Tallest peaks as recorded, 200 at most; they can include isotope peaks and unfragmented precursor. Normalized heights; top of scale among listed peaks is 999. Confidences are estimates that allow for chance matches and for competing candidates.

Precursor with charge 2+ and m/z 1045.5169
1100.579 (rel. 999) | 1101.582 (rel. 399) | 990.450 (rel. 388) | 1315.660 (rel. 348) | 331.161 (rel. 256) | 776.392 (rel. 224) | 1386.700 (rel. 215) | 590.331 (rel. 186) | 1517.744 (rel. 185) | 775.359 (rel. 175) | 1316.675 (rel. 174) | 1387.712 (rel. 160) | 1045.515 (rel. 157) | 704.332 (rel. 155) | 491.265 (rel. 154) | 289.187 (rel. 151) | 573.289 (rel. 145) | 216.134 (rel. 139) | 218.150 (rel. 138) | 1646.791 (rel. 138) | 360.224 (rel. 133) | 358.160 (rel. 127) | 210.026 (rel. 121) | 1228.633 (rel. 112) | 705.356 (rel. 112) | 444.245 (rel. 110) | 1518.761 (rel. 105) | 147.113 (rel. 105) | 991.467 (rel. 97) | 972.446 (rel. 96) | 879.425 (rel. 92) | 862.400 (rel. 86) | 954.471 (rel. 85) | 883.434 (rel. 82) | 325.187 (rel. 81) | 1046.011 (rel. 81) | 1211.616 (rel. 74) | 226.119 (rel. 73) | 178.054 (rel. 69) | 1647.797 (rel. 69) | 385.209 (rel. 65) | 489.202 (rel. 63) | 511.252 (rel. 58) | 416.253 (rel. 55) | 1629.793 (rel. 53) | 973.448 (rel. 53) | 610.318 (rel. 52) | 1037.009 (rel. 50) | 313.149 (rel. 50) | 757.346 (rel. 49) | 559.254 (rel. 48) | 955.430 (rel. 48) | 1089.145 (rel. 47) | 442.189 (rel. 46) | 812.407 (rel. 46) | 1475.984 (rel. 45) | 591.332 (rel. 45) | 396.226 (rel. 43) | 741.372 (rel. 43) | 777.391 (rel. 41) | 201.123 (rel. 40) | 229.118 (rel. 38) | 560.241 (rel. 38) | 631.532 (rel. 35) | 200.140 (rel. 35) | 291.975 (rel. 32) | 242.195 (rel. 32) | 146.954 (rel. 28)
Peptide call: SKDIEMASQPQVADVMAAAK
Confidence in the match: 99%
Cleavages seen: 16 of 19
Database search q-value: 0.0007
From protein: Pyruvate dehydrogenase E1 component subunit beta (LtaPh_2518000, A0A640KP99)
Organism: Leishmania tarentolae
Cleavage: one end was not made by the enzyme
Order not shown by the fragments: S1-K2, P10-V12
Fragment ions: 147.113 (y1), 218.150 (y2), 289.187 (y3), 360.224 (y4), 491.265 (y5), 590.331 (y6), 705.356 (y7), 776.392 (y8), 1100.579 (y11), 1228.633 (y12), 1315.660 (y13), 1386.700 (y14), 1517.744 (y15), 1646.791 (y16), 216.134 (b2), 331.161 (b3), 444.245 (b4), 573.289 (b5), 704.332 (b6), 775.359 (b7), 862.400 (b8), 990.450 (b9), 200.140 (y2-H2O), 201.123 (y2-NH3), 1211.616 (y12-NH3), 313.149 (b3-H2O), 757.346 (b7-H2O), 416.253 (a4), 1037.009 (prec-NH3²⁺), 1045.515 (prec²⁺), 226.119 (internal QP), 229.118 (internal DI), 325.187 (internal PQV), 358.160 (internal DIE), 385.209 (internal VADV), 396.226 (internal PQVA), 489.202 (internal DIEM), 511.252 (internal PQVAD), 610.318 (internal PQVADV), 591.332 (y6 isotope), 777.391 (y8 isotope), 1046.011 (prec²⁺ isotope), 1101.582 (y11 isotope), 1316.675 (y13 isotope), 1387.712 (y14 isotope), 1647.797 (y16 isotope)

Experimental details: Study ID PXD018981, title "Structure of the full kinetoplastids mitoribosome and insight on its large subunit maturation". Species in the dataset: Leishmania tarentolae and Trypanosoma cruzi cruzi. Protease for the digest: trypsin. The instrument in this experiment was Q Exactive.